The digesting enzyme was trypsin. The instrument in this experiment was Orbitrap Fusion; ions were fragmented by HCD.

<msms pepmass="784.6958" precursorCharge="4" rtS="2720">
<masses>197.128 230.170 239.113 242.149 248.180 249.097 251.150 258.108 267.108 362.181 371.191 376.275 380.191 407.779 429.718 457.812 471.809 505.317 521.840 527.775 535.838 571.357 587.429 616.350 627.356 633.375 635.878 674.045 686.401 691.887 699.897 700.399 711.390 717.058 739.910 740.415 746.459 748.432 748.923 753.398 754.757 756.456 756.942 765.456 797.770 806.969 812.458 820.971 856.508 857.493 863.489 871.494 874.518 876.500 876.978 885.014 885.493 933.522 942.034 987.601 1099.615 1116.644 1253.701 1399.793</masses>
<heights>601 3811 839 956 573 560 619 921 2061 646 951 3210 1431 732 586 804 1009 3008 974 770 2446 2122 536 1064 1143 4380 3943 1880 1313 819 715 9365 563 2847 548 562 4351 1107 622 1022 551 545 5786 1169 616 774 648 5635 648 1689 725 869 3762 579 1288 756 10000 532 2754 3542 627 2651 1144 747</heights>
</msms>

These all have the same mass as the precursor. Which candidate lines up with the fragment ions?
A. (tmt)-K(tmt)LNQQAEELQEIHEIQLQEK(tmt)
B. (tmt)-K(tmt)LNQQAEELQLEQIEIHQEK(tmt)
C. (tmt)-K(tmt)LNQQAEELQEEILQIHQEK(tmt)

A, (tmt)-K(tmt)LNQQAEELQEIHEIQLQEK(tmt).

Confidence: 0.99
Peak labels: 230.170 (tag ion), 239.113 (internal-HE-CO), 242.149 (internal-LQ), 249.097 (internal-HE-H2O), 251.150 (internal-IH), 258.108 (internal-QE), 267.108 (internal-HE), 362.181 (internal-EIH-H2O), 371.191 (internal-ELQ), 376.275 (y1), 380.191 (internal-EIH), 407.779 (b3 2+), 471.809 (b4 2+), 505.317 (y2), 535.838 (b5 2+), 571.357 (b6 2+), 587.429 (b1), 616.350 (y3-NH3), 627.356 (y8 2+), 633.375 (y3), 635.878 (b7 2+), 674.045 (b13 3+), 691.887 (b8-NH3 2+), 700.399 (b8 2+), 717.058 (b14 3+), 739.910 (y10-NH3 2+), 740.415 (y10-NH3 2+ isotope), 746.459 (y4), 754.757 (b15 3+), 756.942 (b9 2+), 820.971 (b10 2+), 856.508 (y5-H2O), 857.493 (y5-NH3), 874.518 (y5), 876.978 (b11-NH3 2+), 885.493 (b11 2+), 942.034 (b12 2+), 987.601 (y6), 1099.615 (y7-NH3), 1116.644 (y7), 1253.701 (y8), 1399.793 (b8)